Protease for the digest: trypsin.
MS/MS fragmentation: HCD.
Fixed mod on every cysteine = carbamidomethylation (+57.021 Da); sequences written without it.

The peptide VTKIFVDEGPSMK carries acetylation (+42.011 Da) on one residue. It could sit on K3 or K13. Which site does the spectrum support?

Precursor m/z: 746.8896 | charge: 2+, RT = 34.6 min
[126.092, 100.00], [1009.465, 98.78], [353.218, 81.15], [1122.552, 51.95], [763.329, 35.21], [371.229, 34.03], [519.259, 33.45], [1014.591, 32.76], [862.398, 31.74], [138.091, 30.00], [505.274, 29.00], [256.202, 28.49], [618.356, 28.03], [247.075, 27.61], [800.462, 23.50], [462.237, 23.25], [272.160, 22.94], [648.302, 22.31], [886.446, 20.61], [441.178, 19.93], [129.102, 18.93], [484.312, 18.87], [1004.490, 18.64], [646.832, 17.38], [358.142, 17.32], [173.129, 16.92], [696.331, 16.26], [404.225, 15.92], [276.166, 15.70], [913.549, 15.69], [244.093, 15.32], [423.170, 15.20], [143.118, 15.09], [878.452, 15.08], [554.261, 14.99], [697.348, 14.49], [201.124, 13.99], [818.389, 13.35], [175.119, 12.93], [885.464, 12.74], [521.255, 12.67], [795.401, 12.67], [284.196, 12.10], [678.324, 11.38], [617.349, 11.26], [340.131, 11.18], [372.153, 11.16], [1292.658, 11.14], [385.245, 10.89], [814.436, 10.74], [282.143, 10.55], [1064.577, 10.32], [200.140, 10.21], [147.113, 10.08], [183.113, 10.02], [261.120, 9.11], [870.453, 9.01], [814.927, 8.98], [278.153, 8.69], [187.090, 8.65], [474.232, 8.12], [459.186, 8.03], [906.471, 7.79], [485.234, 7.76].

The modification is assigned to K3: VTK(+42.01)IFVDEGPSMK. A fit to y7 at 763.329, y9 at 1009.465 and y10 at 1122.552 is obtained with K3 and not with K13.

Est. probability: 0.90
Interpreted peaks:
K(ac)-NH3 immonium 126.092
y1-H2O 129.102
K(ac) immonium 143.118
y1 147.113
a2 173.129
b2-H2O 183.113
b2 201.124
int K(+42.01)I-CO 256.202
int TK(+42.01) 272.160
y2 278.153
int K(+42.01)I 284.196
b3-H2O 353.218
b3 371.229
int TK(+42.01)I 385.245
y4 462.237
b4 484.312
y5 519.259
y11++ 646.832
y6 648.302
y12++ 697.348
y7 763.329
y8 862.398
y9 1009.465
y10 1122.552
y11 1292.658